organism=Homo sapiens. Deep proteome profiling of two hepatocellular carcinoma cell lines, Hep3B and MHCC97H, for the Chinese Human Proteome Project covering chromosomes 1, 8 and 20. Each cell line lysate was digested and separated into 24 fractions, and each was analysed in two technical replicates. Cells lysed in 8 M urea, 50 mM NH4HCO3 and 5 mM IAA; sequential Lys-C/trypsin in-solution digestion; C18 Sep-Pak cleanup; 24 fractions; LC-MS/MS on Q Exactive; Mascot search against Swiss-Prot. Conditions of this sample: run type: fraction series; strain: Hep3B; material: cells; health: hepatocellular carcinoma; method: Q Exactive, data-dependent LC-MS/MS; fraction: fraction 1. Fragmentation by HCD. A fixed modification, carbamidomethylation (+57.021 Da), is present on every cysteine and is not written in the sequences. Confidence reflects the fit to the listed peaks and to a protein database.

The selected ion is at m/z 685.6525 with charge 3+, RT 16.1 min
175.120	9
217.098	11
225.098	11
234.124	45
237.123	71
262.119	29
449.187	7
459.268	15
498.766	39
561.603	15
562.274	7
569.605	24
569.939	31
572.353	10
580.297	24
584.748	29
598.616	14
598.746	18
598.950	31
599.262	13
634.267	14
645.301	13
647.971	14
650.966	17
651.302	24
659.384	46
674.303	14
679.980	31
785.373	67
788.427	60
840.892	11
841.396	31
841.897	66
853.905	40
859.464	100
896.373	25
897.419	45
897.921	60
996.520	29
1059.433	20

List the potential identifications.
NFSHGSHEYHAESIANVR [very strong, 99%]

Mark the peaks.
175.120 [y1], 225.098 [int. SH], 234.124 [a2], 262.119 [b2], 459.268 [y4], 498.766 [y9^2+], 569.605 [y15^3+], 569.939 [y15^3+ iso1], 572.353 [y5], 580.297 [y10^2+], 598.616 [y16^3+], 598.746 [b10^2+], 634.267 [b11^2+], 659.384 [y6], 679.980 [parent-17^3+], 785.373 [y14^2+], 788.427 [y7], 853.905 [y15^2+], 859.464 [y8], 896.373 [b8], 897.419 [y16^2+], 897.921 [y16^2+ iso1], 996.520 [y9], 1059.433 [b9]